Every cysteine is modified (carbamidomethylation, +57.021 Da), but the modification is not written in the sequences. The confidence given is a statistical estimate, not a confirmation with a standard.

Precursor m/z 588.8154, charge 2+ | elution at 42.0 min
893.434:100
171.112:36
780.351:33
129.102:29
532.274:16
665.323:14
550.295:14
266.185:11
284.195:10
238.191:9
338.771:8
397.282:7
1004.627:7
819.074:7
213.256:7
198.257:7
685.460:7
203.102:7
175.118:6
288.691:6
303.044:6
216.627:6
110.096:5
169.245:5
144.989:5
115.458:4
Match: [+42.0106]-LKLDDVFER [moderate, 80%]; else LK[+42.0106]LDDVFER [very weak, 10%]
Localization is not certain.
From protein: Band 7 protein (Fjoh_1007, A5FL74)
Residues: 124-132
Fragment annotation, assuming the first:
893.434:100 y(7)
171.112:36 ?
780.351:33 y(6)
129.102:29 ?
532.274:16 ?
665.323:14 y(5)
550.295:14 y(4)
266.185:11 b(2)-H2O
284.195:10 b(2)
238.191:9 ?
338.771:8 ?
397.282:7 b(3)
1004.627:7 ?
819.074:7 ?
213.256:7 ?
198.257:7 ?
685.460:7 ?
203.102:7 ?
175.118:6 y(1)
288.691:6 ?
303.044:6 ?
216.627:6 ?
110.096:5 ?
169.245:5 ?
144.989:5 ?
115.458:4 ?

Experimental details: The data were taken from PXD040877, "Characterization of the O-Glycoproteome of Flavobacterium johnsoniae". Source organism: Flavobacterium johnsoniae UW101. The peptides come from proteins digested with trypsin. The measurements were made on Orbitrap Fusion Lumos.